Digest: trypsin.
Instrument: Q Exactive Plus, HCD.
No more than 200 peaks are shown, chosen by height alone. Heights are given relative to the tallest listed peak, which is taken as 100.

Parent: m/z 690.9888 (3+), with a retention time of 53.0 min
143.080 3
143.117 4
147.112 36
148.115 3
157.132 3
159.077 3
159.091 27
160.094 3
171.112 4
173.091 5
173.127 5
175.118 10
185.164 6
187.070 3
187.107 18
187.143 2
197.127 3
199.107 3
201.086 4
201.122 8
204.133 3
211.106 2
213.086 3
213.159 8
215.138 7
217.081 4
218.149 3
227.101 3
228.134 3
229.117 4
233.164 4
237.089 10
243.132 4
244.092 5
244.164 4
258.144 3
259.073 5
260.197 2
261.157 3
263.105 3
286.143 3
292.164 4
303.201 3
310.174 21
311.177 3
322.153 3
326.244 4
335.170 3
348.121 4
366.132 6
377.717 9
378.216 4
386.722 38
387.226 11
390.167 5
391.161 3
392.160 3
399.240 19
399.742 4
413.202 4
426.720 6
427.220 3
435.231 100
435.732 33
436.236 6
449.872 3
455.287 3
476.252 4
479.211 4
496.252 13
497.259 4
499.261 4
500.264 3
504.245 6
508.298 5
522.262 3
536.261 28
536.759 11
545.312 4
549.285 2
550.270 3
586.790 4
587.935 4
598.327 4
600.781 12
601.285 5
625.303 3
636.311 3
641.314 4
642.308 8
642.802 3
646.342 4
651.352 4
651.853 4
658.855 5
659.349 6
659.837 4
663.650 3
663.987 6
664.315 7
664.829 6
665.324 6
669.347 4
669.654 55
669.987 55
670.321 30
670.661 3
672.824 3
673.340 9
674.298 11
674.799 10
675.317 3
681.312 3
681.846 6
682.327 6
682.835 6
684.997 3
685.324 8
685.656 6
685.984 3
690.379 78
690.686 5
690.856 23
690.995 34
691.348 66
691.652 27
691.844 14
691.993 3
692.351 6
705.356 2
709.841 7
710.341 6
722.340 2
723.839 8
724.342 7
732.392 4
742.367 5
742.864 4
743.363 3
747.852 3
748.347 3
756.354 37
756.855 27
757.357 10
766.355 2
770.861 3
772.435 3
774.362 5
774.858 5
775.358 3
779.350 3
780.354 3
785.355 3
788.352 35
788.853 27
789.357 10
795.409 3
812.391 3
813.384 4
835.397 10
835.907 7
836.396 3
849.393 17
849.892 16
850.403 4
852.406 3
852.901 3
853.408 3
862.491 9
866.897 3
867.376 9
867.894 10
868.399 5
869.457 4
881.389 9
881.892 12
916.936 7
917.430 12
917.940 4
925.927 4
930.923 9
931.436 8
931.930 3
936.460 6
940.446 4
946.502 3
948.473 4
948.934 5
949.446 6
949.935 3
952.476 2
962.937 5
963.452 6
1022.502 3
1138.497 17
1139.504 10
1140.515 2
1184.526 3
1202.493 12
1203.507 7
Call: REGGVVRN[+0.9840]SDEM[+15.9949]VEWYK
Confidence: 99%
Mods: deamidation on N8 and oxidation on M12; Molecular formula: C88H135N25O31S; Bonds covered: 11 of 16; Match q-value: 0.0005; Measured neutral mass: 2069.945 Da; Order not fixed by the main ion series: R1-V5, S9-D10
Assignments:
y1: 147.112
y1 isotope: 148.115
imm. W: 159.091
imm. W isotope: 160.094
internal EGG: 244.092
y2-H2O: 292.164
y2: 310.174
y2 isotope: 311.177
b7++: 377.717
b7++ isotope: 378.216
b8-NH3++: 426.720
b8-NH3++ isotope: 427.220
b8++: 435.231
b8++ isotope: 435.732
b8++ 2nd isotope: 436.236
y3: 496.252
y3 isotope: 497.259
b5: 499.261
b10++: 536.261
b10++ isotope: 536.759
b6: 598.327
b11++: 600.781
b11++ isotope: 601.285
prec-CH4SO+++: 669.654
prec-CH4SO+++ isotope: 669.987
prec-CH4SO+++ 2nd isotope: 670.321
prec-CH4SO+++ 3rd isotope: 670.661
b12++: 674.298
b12++ isotope: 674.799
b13++: 723.839
b13++ isotope: 724.342
b14-H2O++: 779.350
b14++: 788.352
b14++ isotope: 788.853
b14++ 2nd isotope: 789.357
b8: 869.457
b15++: 881.389
b15++ isotope: 881.892
y9-CH4SO: 1138.497
y9-CH4SO isotope: 1139.504
y9-CH4SO 2nd isotope: 1140.515
y9: 1202.493